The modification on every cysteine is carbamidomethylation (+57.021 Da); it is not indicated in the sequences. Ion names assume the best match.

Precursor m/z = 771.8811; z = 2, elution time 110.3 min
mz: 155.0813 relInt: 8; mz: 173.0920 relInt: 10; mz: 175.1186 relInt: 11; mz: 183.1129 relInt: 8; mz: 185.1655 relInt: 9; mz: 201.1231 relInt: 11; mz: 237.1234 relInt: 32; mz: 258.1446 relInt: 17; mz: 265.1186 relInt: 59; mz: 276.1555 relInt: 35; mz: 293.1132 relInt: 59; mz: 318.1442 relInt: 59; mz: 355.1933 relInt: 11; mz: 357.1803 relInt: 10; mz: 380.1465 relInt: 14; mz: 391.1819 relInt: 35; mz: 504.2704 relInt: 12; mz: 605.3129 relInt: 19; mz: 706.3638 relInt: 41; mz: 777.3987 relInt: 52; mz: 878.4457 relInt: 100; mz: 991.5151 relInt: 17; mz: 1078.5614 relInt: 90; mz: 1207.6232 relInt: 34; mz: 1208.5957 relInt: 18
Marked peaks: 878.4457 (y8) | 1078.5614 (y10) | 318.1442 (b3-H2O) | 265.1186 (int TY) | 293.1132 (int YE) | 777.3987 (y7) | 706.3638 (y6) | 276.1555 (y2) | 391.1819 (y3) | 237.1234 (int TY-CO) | 605.3129 (y5) | 258.1446 (y2-H2O) | 380.1465 (int YES) | 504.2704 (y4) | 201.1231 (int SL) | 173.0920 (b2) | 155.0813 (b2-H2O) | 183.1129 (int SL-H2O)
Assignment: ATYESLTATTLDEK (0.99)
Modifications: none; Precursor mass error: +1.0 ppm; Explained intensity: 86%; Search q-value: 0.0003; Order taken from the database: A1-T2, Y3-E4, S5-L6, E13-K14

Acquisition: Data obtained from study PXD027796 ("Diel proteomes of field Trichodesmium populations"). Experimental condition: organism: Trichodesmium; material: colonies of mixed morphology; setting: open ocean surface, subtropical Atlantic; extract: SDS protein extract, tryptic digest. The proteins underwent trypsin digestion. Instrument of acquisition: Q Exactive HF.